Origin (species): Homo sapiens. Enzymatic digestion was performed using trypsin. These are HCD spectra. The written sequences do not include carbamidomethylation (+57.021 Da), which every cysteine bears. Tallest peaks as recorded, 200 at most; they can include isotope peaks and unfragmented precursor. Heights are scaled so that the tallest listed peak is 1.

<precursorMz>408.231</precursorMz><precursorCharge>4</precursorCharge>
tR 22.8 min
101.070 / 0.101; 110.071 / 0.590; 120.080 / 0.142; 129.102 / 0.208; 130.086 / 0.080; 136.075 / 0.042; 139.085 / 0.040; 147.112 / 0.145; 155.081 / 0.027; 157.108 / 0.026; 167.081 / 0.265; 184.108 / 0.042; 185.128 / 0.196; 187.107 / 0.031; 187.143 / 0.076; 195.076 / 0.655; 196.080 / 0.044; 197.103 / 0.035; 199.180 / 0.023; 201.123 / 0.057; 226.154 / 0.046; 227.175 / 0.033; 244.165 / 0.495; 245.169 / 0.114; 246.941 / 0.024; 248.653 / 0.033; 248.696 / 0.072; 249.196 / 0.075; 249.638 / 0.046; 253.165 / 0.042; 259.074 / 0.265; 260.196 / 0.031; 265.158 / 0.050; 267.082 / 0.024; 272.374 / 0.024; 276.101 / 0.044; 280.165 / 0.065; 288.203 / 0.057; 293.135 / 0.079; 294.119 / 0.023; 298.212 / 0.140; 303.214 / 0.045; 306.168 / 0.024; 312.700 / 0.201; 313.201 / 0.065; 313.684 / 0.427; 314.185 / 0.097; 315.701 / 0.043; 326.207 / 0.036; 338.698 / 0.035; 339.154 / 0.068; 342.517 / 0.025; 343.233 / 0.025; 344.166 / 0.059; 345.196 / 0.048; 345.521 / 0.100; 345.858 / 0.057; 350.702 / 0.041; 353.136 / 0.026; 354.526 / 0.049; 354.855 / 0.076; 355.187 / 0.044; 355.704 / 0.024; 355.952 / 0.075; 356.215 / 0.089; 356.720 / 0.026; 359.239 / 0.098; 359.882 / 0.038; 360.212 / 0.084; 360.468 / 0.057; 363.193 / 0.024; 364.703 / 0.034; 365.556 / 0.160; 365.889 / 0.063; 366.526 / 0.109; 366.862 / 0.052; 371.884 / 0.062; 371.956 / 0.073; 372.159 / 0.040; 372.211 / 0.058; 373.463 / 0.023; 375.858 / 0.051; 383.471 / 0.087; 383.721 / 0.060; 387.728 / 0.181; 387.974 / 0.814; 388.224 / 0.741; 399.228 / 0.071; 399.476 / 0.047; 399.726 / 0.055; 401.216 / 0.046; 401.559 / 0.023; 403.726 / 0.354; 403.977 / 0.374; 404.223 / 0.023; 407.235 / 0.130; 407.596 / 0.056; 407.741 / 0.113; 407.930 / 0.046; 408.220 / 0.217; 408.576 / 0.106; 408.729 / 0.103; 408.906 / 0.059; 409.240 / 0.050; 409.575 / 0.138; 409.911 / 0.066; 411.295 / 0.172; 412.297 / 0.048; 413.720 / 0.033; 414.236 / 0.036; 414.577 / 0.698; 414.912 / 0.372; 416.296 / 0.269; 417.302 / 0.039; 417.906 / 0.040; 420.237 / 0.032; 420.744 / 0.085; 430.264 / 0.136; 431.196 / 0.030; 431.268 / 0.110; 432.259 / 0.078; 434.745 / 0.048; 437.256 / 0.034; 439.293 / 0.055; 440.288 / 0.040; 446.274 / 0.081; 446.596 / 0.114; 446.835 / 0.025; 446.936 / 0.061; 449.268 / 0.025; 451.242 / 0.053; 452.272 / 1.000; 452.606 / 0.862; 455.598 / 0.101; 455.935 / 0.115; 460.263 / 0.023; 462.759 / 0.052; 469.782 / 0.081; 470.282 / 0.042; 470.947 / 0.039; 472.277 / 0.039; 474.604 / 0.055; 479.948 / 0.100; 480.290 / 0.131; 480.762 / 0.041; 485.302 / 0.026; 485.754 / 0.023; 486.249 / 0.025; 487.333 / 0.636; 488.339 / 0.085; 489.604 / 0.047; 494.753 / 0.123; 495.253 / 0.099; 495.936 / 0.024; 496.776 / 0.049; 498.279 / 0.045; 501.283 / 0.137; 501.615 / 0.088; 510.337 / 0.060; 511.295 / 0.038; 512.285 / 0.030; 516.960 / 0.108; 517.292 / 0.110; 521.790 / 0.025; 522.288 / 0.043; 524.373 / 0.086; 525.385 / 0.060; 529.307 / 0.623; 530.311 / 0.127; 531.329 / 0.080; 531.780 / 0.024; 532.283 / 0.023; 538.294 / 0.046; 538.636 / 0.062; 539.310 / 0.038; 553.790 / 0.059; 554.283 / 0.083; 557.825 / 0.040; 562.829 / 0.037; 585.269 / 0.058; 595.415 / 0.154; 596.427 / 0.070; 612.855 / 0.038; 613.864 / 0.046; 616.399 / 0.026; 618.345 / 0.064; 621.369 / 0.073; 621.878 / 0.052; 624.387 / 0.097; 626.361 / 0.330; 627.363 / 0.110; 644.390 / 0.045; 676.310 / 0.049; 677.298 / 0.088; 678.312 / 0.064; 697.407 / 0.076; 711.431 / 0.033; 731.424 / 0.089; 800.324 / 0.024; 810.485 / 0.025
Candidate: QM[+15.9949]IFRGGLSHALRK [very high, 99%]
Monoisotopic mass: 1628.8933 Da
Bond coverage: 11 of 13
Source protein: TBC1 domain family member 15 (TBC1D15, Q8TC07)
Location: 340-353
Protein's organism: Homo sapiens
Precursor neutral mass: 1628.895 Da
Identified fragments:
452.272,y12(3+)
452.606,y12(3+)+i
414.577,y11(3+)
487.333,y4
110.071,immonium H
403.977,parent-NH3(4+)
414.912,y11(3+)+i
403.726,parent-H2O(4+)
416.296,y3
259.074,b2-NH3
129.102,y1-H2O
312.700,y5(2+)
365.556,y10(3+)
147.112,y1
120.080,immonium F
501.283,y13(3+)
494.753,b9-H2O(2+)
101.070,a1
495.253,b9-H2O(2+)+i
624.387,y5
356.215,y6(2+)
501.615,y13(3+)+i
488.339,y4+i
469.782,y9(2+)
130.086,y1-NH3
432.259,y8-H2O(2+)
621.369,y11(2+)
313.201,y5(2+)+i
365.889,y10(3+)+i
451.242,b8-H2O(2+)
303.214,y2
276.101,b2
470.282,y9(2+)+i
372.159,b3-NH3
417.302,y3+i
539.310,y10-NH3(2+)
612.855,y11-NH3(2+)
356.720,y6(2+)+i